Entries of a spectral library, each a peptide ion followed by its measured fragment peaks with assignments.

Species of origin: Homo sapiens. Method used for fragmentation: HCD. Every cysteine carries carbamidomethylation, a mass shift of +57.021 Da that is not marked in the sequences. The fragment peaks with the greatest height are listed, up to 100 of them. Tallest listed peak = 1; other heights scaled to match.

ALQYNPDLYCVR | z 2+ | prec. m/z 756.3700
1) 143.713 / 0.05
2) 147.112 / 0.03
3) 155.128 / 0.05
4) 157.097 / 0.07
5) 157.133 / 0.12 <a2>
6) 158.091 / 0.04 <y1-NH3>
7) 174.004 / 0.04
8) 174.067 / 0.06
9) 175.118 / 0.06 <y1>
10) 185.128 / 0.12 <b2>
11) 200.139 / 0.07
12) 205.350 / 0.05
13) 228.134 / 0.06
14) 242.149 / 0.08 <internal LQ>
15) 247.109 / 0.07
16) 261.158 / 0.05
17) 297.339 / 0.05
18) 298.212 / 0.09
19) 313.187 / 0.27 <b3>
20) 389.143 / 0.07
21) 434.216 / 0.08 <y3>
22) 468.315 / 0.09
23) 597.283 / 0.07 <y4>
24) 604.543 / 0.06
25) 626.319 / 0.07
26) 655.300 / 0.11 <y10-H2O++>
27) 680.393 / 0.25
28) 710.369 / 0.24 <y5>
29) 781.451 / 0.07
30) 792.531 / 0.07
31) 881.485 / 0.10
32) 922.444 / 1.00 <y7>
33) 923.459 / 0.22
34) 1036.490 / 0.23 <y8>
35) 1117.298 / 0.07
36) 1159.004 / 0.09
37) 1199.548 / 0.39 <y9>
38) 1310.594 / 0.07 <y10-NH3>
Match confidence: 99%

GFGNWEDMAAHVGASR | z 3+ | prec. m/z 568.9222
1) 120.081 / 0.61 <immonium F>
2) 127.050 / 0.04
3) 129.102 / 0.01
4) 130.065 / 0.08
5) 130.086 / 0.01
6) 131.118 / 0.18
7) 132.081 / 0.03
8) 136.075 / 0.08
9) 155.045 / 0.01
10) 159.091 / 0.26 <immonium W>
11) 170.060 / 0.04
12) 172.071 / 0.02 <internal GN>
13) 175.087 / 0.02
14) 175.118 / 0.12 <y1>
15) 177.102 / 0.59 <a2>
16) 205.097 / 0.18 <b2>
17) 208.096 / 0.04
18) 209.103 / 0.02 <internal AH>
19) 214.154 / 0.02
20) 215.138 / 0.01
21) 216.099 / 0.02 <internal GAS>
22) 217.133 / 0.01
23) 225.122 / 0.13
24) 226.081 / 0.02
25) 227.064 / 0.02 <internal ED-H2O>
26) 235.143 / 0.01
27) 242.149 / 0.22
28) 244.091 / 0.09
29) 245.075 / 0.02 <internal ED>
30) 245.126 / 0.02 <y2-NH3>
31) 247.074 / 0.01 <internal DM>
32) 247.107 / 0.04
33) 262.118 / 0.04 <b3>
34) 262.149 / 0.02 <y2>
35) 265.118 / 0.03
36) 273.133 / 0.03 <internal NW-CO>
37) 288.133 / 0.01 <internal WE-CO>
38) 299.103 / 0.01
39) 301.129 / 0.02 <internal NW>
40) 313.132 / 0.01
41) 313.671 / 0.12 <y6++>
42) 316.129 / 0.04 <internal WE>
43) 318.111 / 0.01 <internal DMA>
44) 331.139 / 0.02
45) 333.188 / 0.01 <y3>
46) 338.181 / 0.04
47) 340.147 / 0.06
48) 341.121 / 0.02
49) 349.190 / 0.05 <y7++>
50) 357.176 / 0.14
51) 358.106 / 0.01
52) 358.147 / 0.01 <b4-H2O>
53) 384.708 / 0.05 <y8++>
54) 390.208 / 0.32 <y4>
55) 391.712 / 0.09
56) 414.128 / 0.01
57) 431.154 / 0.03 <internal WED>
58) 450.229 / 0.12 <y9++>
59) 470.540 / 0.01
60) 489.213 / 0.02
61) 489.277 / 0.25 <y5>
62) 495.216 / 0.01
63) 500.190 / 0.01
64) 504.249 / 0.06
65) 507.742 / 0.13 <y10++>
66) 526.210 / 0.01
67) 538.299 / 0.06
68) 545.209 / 0.01 <b5-NH3>
69) 562.918 / 0.01 <prec-H2O+++>
70) 563.251 / 0.09 <prec-NH3+++>
71) 572.265 / 0.14 <y11++>
72) 573.256 / 0.01
73) 585.190 / 0.01
74) 600.237 / 0.02 <b11-NH3++>
75) 626.336 / 0.23 <y6>
76) 655.253 / 0.02
77) 656.791 / 0.06 <y12-NH3++>
78) 665.301 / 0.17 <y12++>
79) 685.359 / 0.06
80) 697.373 / 0.17 <y7>
81) 700.377 / 0.01
82) 714.057 / 0.01
83) 722.327 / 0.02 <y13++>
84) 733.317 / 0.01
85) 741.822 / 0.02 <y14-H2O++>
86) 742.323 / 0.05 <y14-NH3++>
87) 750.836 / 0.09 <y14++>
88) 765.399 / 0.04
89) 768.407 / 0.18 <y8>
90) 782.417 / 1.00
91) 843.443 / 0.02
92) 879.441 / 0.01
93) 897.445 / 0.56
94) 949.916 / 0.01
95) 1008.467 / 0.07
96) 1009.487 / 0.04
97) 1014.479 / 0.15 <y10>
98) 1025.493 / 0.05
99) 1062.399 / 0.01 <b10-NH3>
100) 1143.510 / 0.07 <y11>
Match confidence: 99%

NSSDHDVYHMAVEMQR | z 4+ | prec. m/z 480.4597
1) 133.043 / 0.07
2) 136.075 / 0.70 <immonium Y>
3) 147.113 / 0.31
4) 158.092 / 0.06 <y1-NH3>
5) 159.091 / 0.07
6) 167.081 / 0.05
7) 175.087 / 0.10
8) 175.118 / 0.44 <y1>
9) 187.089 / 0.06
10) 187.108 / 0.43
11) 199.071 / 0.06
12) 202.081 / 0.06 <b2>
13) 203.085 / 0.08 <internal MA>
14) 219.147 / 0.05
15) 227.103 / 0.06
16) 229.117 / 0.06 <internal VE>
17) 233.164 / 0.05
18) 235.081 / 0.11
19) 246.181 / 0.11
20) 252.109 / 0.47
21) 253.091 / 0.08 <internal DH>
22) 277.117 / 0.07
23) 283.143 / 0.50
24) 286.151 / 0.42 <y2-NH3>
25) 290.080 / 0.17
26) 303.177 / 0.75 <y2>
27) 306.159 / 0.05
28) 334.154 / 0.26
29) 341.662 / 0.08
30) 345.654 / 0.12
31) 354.659 / 0.06
32) 356.144 / 0.09
33) 393.248 / 0.10
34) 400.161 / 0.06
35) 401.211 / 0.08
36) 417.184 / 0.07 <y3-NH3>
37) 428.182 / 0.06
38) 434.217 / 1.00 <y3>
39) 437.148 / 0.19
40) 457.192 / 0.20
41) 471.189 / 0.11
42) 476.181 / 0.26
43) 478.204 / 0.22
44) 482.290 / 0.06
45) 490.181 / 0.33
46) 497.694 / 0.07
47) 498.696 / 0.21
48) 501.235 / 0.06 <y8++>
49) 501.734 / 0.08
50) 502.180 / 0.06
51) 502.679 / 0.06
52) 505.893 / 0.07 <y12+++>
53) 511.187 / 0.30
54) 515.216 / 0.07
55) 519.708 / 0.08
56) 522.293 / 0.28
57) 523.829 / 0.06
58) 528.711 / 0.08
59) 542.191 / 0.07
60) 544.236 / 0.07 <y13+++>
61) 545.252 / 0.59 <y4-H2O>
62) 546.243 / 0.07
63) 555.696 / 0.08
64) 563.260 / 0.80 <y4>
65) 564.272 / 0.09
66) 573.242 / 0.20 <y14+++>
67) 573.914 / 0.07
68) 576.283 / 0.08
69) 576.707 / 0.07
70) 577.208 / 0.08
71) 577.718 / 0.08
72) 585.206 / 0.07
73) 586.211 / 0.08
74) 591.220 / 0.58
75) 599.729 / 0.31
76) 600.241 / 0.11
77) 602.259 / 0.07 <y15+++>
78) 602.598 / 0.24
79) 605.601 / 0.06
80) 607.246 / 0.57
81) 612.224 / 0.30
82) 620.736 / 0.12 <b11-NH3++>
83) 644.319 / 0.07 <y5-H2O>
84) 647.311 / 0.46
85) 662.328 / 0.56 <y5>
86) 682.323 / 0.46
87) 690.312 / 0.07
88) 714.804 / 0.06
89) 715.350 / 0.06 <y6-H2O>
90) 733.365 / 0.88 <y6>
91) 754.312 / 0.08
92) 794.372 / 0.06
93) 795.389 / 0.08
94) 804.314 / 0.18
95) 829.381 / 0.10
96) 864.404 / 0.59 <y7>
97) 884.313 / 0.10
98) 941.363 / 0.07
99) 998.869 / 0.06
100) 1333.002 / 0.07
Match confidence: 99%

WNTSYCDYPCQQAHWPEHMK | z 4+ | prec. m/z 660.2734
1) 182.081 / 0.11
2) 185.056 / 0.05
3) 185.091 / 0.03
4) 186.087 / 0.04
5) 214.096 / 0.03
6) 216.097 / 0.04 <internal NT>
7) 223.107 / 0.03 <internal SY-CO>
8) 227.174 / 0.04
9) 230.095 / 0.04 <internal PC-CO>
10) 233.094 / 0.09
11) 240.135 / 0.04
12) 251.102 / 0.10 <internal SY>
13) 258.090 / 0.11 <internal PC>
14) 258.145 / 0.02
15) 267.110 / 0.03 <internal EH>
16) 269.106 / 0.03 <internal HM>
17) 276.062 / 0.16 <internal CD>
18) 278.152 / 0.12 <y2>
19) 281.149 / 0.03
20) 284.103 / 0.11 <b2-NH3>
21) 284.135 / 0.03
22) 295.140 / 0.03
23) 301.129 / 0.10 <b2>
24) 317.126 / 0.03
25) 328.185 / 0.20
26) 334.141 / 0.03
27) 342.202 / 0.03
28) 361.655 / 0.03
29) 364.159 / 0.04 <internal PEH>
30) 386.149 / 0.09 <internal PCQ>
31) 388.147 / 0.03
32) 402.175 / 0.04 <b3>
33) 413.276 / 0.04
34) 415.213 / 0.15 <y3>
35) 428.158 / 0.10
36) 439.127 / 0.05 <internal YCD>
37) 441.269 / 0.21
38) 457.275 / 0.03
39) 471.198 / 0.05 <b4-H2O>
40) 472.189 / 0.04
41) 489.211 / 0.10 <b4>
42) 495.199 / 0.08 <internal PEHM>
43) 514.203 / 0.10 <internal PCQQ>
44) 516.900 / 0.20 <y12+++>
45) 517.233 / 0.25 <y12+++ isotope>
46) 519.295 / 0.10
47) 544.253 / 0.02 <y4>
48) 554.354 / 0.03
49) 555.795 / 0.02
50) 560.281 / 0.15
51) 577.333 / 0.04
52) 585.240 / 0.04 <y18++++>
53) 587.739 / 0.08
54) 596.251 / 0.03
55) 616.253 / 0.03
56) 618.361 / 0.09
57) 622.280 / 0.03
58) 624.289 / 0.03
59) 627.209 / 0.08
60) 634.261 / 0.09 <b5-H2O>
61) 636.273 / 0.19
62) 641.306 / 0.50 <y5>
63) 646.320 / 0.03
64) 652.277 / 0.04 <b5>
65) 663.791 / 0.04
66) 694.312 / 0.08
67) 701.792 / 0.11
68) 722.295 / 0.19
69) 726.316 / 0.20 <y11++>
70) 746.430 / 0.04
71) 758.344 / 0.03
72) 766.336 / 0.12 <y12-NH3++>
73) 769.422 / 0.03
74) 774.843 / 1.00 <y12++>
75) 780.383 / 0.03
76) 794.285 / 0.03 <b6-H2O>
77) 827.379 / 0.18 <y6>
78) 828.395 / 0.05
79) 836.421 / 0.05
80) 856.375 / 0.13 <y13++>
81) 877.463 / 0.11
82) 878.455 / 0.04
83) 908.384 / 0.20
84) 909.361 / 0.10
85) 910.318 / 0.09
86) 913.886 / 0.04 <y14++>
87) 914.397 / 0.08
88) 917.462 / 0.04
89) 927.333 / 0.27 <b7>
90) 964.442 / 0.09 <y7>
91) 1019.489 / 0.07
92) 1022.465 / 0.03
93) 1035.490 / 0.12 <y8>
94) 1037.505 / 0.14
95) 1062.533 / 0.12
96) 1069.500 / 0.04
97) 1134.480 / 0.05
98) 1136.523 / 0.03
99) 1163.521 / 0.03
100) 1274.578 / 0.04 <y10-NH3>
Match confidence: 99%

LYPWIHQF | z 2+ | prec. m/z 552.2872
1) 84.045 / 0.06 <immonium Q-NH3>
2) 86.092 / 0.03
3) 86.097 / 0.64 <immonium L/I>
4) 90.407 / 0.01
5) 96.023 / 0.01
6) 100.120 / 0.01
7) 101.071 / 0.12 <immonium Q>
8) 104.053 / 0.02
9) 110.072 / 0.18 <immonium H>
10) 120.081 / 0.30 <immonium F>
11) 121.345 / 0.01
12) 125.071 / 0.03
13) 129.102 / 0.02
14) 130.065 / 0.02
15) 130.086 / 0.01
16) 136.075 / 1.00 <immonium Y>
17) 155.092 / 0.02
18) 156.076 / 0.02
19) 158.803 / 0.01
20) 159.091 / 0.07 <immonium W>
21) 166.061 / 0.02
22) 166.086 / 0.07 <y1>
23) 175.118 / 0.02
24) 194.201 / 0.01
25) 199.107 / 0.03
26) 208.112 / 0.01
27) 209.906 / 0.02
28) 215.114 / 0.02
29) 223.155 / 0.02 <internal IH-CO>
30) 227.102 / 0.13
31) 249.159 / 0.96 <a2>
32) 251.149 / 0.08 <internal IH>
33) 256.144 / 0.08 <internal PW-CO>
34) 266.123 / 0.16 <internal HQ>
35) 276.132 / 0.11 <y2-H2O>
36) 276.159 / 0.02
37) 277.117 / 0.12 <y2-NH3>
38) 277.154 / 0.08 <b2>
39) 284.138 / 0.25 <internal PW>
40) 294.145 / 0.11 <y2>
41) 315.860 / 0.02
42) 317.677 / 0.02
43) 331.673 / 0.12
44) 340.189 / 0.02
45) 340.678 / 0.03
46) 379.206 / 0.15 <internal IHQ>
47) 391.211 / 0.02
48) 395.215 / 0.06
49) 396.166 / 0.02
50) 397.220 / 0.08 <internal PWI>
51) 401.190 / 0.02
52) 405.698 / 0.10 <y6-NH3++>
53) 414.213 / 0.48 <y6++>
54) 431.201 / 0.33 <y3>
55) 437.229 / 0.06 <internal WIH>
56) 450.245 / 0.17
57) 506.285 / 0.07
58) 527.260 / 0.02 <y4-NH3>
59) 534.279 / 0.18 <internal PWIH>
60) 544.287 / 0.11 <y4>
61) 563.326 / 0.17
62) 565.286 / 0.03 <internal WIHQ>
63) 588.491 / 0.02
64) 633.297 / 0.02
65) 662.341 / 0.09 <internal PWIHQ>
66) 692.365 / 0.07
67) 705.280 / 0.02
68) 713.337 / 0.05 <y5-NH3>
69) 722.294 / 0.05
70) 730.367 / 0.10 <y5>
71) 789.423 / 0.03
72) 810.389 / 0.02 <y6-NH3>
73) 827.415 / 0.26 <y6>
74) 841.369 / 0.06
75) 869.360 / 0.08
76) 1011.480 / 0.02
Match confidence: 99%